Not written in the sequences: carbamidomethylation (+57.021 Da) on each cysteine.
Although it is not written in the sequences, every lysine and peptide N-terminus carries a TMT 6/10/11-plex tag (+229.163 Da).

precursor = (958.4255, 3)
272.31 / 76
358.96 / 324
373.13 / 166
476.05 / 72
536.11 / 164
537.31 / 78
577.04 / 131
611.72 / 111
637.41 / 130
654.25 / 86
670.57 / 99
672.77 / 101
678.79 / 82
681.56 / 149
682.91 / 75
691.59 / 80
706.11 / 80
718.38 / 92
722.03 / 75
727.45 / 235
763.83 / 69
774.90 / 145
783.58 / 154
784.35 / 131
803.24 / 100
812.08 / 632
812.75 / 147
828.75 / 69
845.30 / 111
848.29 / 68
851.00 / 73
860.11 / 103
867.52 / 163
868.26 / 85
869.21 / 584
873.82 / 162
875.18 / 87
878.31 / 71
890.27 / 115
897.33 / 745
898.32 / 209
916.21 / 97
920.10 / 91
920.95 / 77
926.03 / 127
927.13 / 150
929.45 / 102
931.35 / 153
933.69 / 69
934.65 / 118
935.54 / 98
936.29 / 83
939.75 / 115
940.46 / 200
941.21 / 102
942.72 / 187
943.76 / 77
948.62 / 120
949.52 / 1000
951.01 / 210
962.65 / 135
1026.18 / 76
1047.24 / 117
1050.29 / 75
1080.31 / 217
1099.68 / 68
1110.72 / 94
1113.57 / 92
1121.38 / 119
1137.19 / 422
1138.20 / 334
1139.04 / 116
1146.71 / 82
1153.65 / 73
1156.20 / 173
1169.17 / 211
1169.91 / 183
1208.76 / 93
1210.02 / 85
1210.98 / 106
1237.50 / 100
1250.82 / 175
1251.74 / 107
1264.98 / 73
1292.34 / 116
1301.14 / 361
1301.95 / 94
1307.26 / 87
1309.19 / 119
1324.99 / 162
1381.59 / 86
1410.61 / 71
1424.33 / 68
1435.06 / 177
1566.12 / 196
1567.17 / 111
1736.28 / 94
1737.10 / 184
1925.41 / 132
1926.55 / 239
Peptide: EPGCGCCATCALGLGMPCGVYTPR
Assignment confidence: near certain, 99%
Molecular formula: C114[13C]4H190N33[15N]O37S6
Precursor mass error: +3.0 ppm
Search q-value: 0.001
Neutral mass: 2872.255 Da
Fragment annotation:
- b1, 358.96
- y3, 373.13
- y4, 536.11
- y4 isotope, 537.31
- y12^2, 654.25
- b12-H2O^2, 774.90
- b12^2, 783.58
- b13-H2O^2, 803.24
- b13^2, 812.08
- b14^2, 869.21
- b6, 890.27
- b15^2, 897.33
- y8-H2O, 931.35
- y8, 949.52
- b16^2, 962.65
- b7, 1050.29
- y9, 1080.31
- b8, 1121.38
- y10, 1137.19
- y10 isotope, 1138.20
- b20^2, 1169.91
- b21^2, 1250.82
- b22^2, 1301.14

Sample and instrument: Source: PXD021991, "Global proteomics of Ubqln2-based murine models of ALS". Species in the dataset: Homo sapiens and Mus musculus. Sample conditions: material: hippocampus; tmt channels: Ubqln2 knockout and wild type littermates mixed; method: TMT10-plex SPS-MS3, Orbitrap Fusion; fraction: 6. enzyme=trypsin. The peptide ions were fragmented by CID. MS2 resolution: low (0.5 m/z tolerance).